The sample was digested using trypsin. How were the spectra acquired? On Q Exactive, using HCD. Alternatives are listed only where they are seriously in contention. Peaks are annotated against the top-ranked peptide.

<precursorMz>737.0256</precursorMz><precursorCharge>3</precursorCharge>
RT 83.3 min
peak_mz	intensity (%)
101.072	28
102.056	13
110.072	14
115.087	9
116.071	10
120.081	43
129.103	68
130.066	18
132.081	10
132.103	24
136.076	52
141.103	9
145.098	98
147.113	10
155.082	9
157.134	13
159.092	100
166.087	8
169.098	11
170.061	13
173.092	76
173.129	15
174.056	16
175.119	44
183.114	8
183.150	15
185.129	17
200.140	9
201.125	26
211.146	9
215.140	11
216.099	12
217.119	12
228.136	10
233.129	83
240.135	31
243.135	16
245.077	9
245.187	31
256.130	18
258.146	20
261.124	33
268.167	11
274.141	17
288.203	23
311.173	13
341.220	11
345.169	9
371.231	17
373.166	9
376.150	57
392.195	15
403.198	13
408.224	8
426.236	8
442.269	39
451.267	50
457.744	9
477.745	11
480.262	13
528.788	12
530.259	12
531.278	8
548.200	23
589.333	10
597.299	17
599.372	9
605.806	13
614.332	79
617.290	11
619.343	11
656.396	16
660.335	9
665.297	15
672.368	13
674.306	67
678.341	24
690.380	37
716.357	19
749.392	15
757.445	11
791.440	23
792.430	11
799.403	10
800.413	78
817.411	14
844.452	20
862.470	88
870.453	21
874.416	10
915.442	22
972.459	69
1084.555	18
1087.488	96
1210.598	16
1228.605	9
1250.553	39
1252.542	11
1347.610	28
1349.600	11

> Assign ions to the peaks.
175.119 [y1+ +R], 288.203 [y2+ +I], 451.267 [y3+ +Y], 614.332 [y4+ +Y], 800.413 [y5+ +W], 915.442 [y6+ +D], 972.459 [y7+ +G], 1087.488 [y8+ +D], 1250.553 [y9+ +Y], 1347.610 [y10+ +P], 674.306 [y10++], 173.092 [b2+ +TA], 274.141 [b3+ +T], 678.341 [b6+ +FKE], 791.440 [b7+ +L], 862.470 [b8+ +A], 480.262 [b9++ +P], 597.299 [y4-NH3+], 392.195 [y5-NH3++], 665.297 [y10-H2O++], 155.082 [b2-H2O+], 256.130 [b3-H2O+], 403.198 [b4-H2O+], 660.335 [b6-H2O+], 844.452 [b8-H2O+], 145.098 [a2+], 141.103 [internal AP-CO], 157.134 [internal LA-CO], 169.098 [internal AP], 185.129 [internal LA], 215.140 [internal EL-CO], 233.129 [internal PY-CO], 240.135 [internal KE-H2O], 243.135 [internal EL], 258.146 [internal KE], 261.124 [internal PY], 371.231 [internal KEL], 376.150 [internal PYD], 442.269 [internal KELA], 548.200 [internal PYDGD], 102.056 [imm E], 120.081 [imm F], 136.076 [imm Y], 159.092 [imm W]

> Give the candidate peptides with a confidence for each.
TATFKELAPYDGDWYYIR (prob. 99%)

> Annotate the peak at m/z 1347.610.
m/z 1347.610 corresponds to y10+, i.e. the last 10 residues (PYDGDWYYIR), charge 1+.